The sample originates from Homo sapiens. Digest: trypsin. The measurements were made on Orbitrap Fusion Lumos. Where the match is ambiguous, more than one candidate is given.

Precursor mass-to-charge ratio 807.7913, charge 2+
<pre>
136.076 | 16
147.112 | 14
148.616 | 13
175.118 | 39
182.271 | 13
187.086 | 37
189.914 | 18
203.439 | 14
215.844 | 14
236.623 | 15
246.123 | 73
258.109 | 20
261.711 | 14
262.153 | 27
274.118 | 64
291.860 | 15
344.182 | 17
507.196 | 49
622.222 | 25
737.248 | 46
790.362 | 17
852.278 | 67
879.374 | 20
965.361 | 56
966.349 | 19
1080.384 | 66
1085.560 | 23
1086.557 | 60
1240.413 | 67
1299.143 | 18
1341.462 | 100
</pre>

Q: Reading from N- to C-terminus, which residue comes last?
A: The residue is arginine (R).

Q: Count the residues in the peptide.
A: Residue count: 13.

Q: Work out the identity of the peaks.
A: y1 +R 175.118, y4 +C[Carbamidomethyl]GD 507.196, y5 +D 622.222, y6 +D 737.248, y7 +D 852.278, y8 +L 965.361, y9 +D 1080.384, y10 +C[Carbamidomethyl] 1240.413, y11 +T 1341.462, b2 +SW 274.118, a2 246.123

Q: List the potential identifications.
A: SWTC[Carbamidomethyl]DLDDDC[Carbamidomethyl]GDR
Confidence in the match: 99%
Competing matches: none